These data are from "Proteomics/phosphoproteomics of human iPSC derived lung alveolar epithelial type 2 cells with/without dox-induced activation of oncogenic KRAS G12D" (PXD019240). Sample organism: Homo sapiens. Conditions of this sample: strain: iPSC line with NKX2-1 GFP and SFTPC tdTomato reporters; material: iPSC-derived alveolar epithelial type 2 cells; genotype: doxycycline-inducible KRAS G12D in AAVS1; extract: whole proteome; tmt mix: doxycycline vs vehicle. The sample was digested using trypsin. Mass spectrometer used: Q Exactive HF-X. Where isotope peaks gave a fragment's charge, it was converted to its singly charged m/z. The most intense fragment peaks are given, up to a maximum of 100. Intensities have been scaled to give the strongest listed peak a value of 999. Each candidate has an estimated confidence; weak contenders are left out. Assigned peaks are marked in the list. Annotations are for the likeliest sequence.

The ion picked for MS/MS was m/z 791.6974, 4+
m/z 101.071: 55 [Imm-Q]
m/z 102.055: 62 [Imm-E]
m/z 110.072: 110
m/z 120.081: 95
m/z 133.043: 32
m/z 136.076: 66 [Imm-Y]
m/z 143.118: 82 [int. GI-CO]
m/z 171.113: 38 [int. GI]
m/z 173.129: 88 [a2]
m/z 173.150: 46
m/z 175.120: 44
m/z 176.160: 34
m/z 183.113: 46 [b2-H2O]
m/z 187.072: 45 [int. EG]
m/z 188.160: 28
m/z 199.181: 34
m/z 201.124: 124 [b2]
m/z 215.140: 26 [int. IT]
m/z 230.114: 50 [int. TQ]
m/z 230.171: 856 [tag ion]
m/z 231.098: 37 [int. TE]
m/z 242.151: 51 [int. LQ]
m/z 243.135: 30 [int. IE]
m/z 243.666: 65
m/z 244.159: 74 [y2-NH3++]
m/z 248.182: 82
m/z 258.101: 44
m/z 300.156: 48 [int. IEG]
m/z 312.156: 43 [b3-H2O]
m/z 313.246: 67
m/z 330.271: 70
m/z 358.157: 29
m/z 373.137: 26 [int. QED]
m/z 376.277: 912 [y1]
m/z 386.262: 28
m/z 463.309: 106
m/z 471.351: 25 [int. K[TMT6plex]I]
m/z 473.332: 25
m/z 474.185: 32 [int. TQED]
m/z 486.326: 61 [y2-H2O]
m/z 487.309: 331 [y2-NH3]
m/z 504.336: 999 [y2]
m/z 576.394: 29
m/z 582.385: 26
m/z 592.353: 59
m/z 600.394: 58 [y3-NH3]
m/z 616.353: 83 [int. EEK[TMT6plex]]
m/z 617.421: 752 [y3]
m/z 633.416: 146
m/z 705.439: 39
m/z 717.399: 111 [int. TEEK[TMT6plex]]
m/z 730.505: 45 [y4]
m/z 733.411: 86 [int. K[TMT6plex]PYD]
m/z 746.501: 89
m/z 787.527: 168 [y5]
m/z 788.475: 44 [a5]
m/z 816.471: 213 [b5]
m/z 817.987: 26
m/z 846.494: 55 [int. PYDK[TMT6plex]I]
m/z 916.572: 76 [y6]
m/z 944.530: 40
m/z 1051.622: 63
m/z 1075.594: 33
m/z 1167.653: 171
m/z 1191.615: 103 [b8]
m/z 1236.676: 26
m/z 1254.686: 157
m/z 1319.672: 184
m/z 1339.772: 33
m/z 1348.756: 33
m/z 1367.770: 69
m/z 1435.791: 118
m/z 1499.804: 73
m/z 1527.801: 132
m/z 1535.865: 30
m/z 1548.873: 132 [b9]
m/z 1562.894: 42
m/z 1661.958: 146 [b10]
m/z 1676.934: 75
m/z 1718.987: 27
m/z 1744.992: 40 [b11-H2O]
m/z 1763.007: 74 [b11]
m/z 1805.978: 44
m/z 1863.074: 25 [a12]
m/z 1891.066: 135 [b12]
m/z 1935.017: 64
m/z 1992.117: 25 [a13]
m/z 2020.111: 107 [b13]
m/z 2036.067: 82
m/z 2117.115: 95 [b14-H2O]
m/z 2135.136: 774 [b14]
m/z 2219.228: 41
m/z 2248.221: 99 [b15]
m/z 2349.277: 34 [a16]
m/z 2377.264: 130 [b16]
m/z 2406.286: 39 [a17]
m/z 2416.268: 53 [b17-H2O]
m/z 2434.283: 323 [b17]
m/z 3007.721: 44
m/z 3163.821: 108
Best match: VTEEK[TMT6plex]PYDK[TMT6plex]ITQEDIEGILQK[TMT6plex]
Chance of being right: 99%
Modifications: a TMT 6/10/11-plex tag on K5, a TMT 6/10/11-plex tag on K9 and a TMT 6/10/11-plex tag on K21
Chemical formula: C133[13C]12H238N29[15N]3O45
Precursor mass error: -0.9 ppm
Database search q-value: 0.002
From protein: Pseudouridylate synthase TRUB1 (TRUB1, Q8WWH5)
Location: 168-188
Order not shown by the fragments: V1-T2, E3-K5, P6-D8